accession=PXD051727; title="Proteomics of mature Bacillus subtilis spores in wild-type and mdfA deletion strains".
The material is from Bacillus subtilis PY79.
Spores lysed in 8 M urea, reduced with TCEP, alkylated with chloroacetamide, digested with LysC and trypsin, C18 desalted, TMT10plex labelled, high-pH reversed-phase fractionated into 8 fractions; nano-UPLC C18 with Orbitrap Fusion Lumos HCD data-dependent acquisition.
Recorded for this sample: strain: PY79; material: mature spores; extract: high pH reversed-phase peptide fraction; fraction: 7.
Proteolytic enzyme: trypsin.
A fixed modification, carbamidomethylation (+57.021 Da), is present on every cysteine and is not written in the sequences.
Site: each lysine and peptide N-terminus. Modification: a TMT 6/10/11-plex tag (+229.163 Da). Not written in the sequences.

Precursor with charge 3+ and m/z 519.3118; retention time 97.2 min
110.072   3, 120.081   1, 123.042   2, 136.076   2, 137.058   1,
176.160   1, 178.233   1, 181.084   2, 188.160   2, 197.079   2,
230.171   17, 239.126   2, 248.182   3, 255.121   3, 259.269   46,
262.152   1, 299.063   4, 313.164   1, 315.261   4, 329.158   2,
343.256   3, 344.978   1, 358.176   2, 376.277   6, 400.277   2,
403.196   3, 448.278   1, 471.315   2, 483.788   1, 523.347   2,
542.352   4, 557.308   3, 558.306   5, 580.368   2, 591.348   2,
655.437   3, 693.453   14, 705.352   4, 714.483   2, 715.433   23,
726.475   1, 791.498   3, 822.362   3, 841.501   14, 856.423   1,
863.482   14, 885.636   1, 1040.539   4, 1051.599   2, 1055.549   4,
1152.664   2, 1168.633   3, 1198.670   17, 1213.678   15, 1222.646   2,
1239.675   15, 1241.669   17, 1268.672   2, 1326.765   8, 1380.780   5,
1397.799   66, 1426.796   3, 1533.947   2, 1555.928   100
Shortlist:
- IGAALADLGFK + a sodium ion in place of a proton (+21.982 Da) (site open)	probable, 90%
Protein's organism: Bacillus subtilis
Measured neutral mass: 1554.914 Da
Fragment ions: 1555.93 precursor, 230.17 tag ion, 1213.68 y_10, 863.48 b_7, 693.45 y_4, 376.28 y_1, 315.26 a_1, 542.35 b_4, 343.26 b_1, 655.44 b_5, 471.32 b_3, 400.28 b_2, 523.35 y_2, 580.37 y_3, 726.48 b_6, 120.08 imm(F)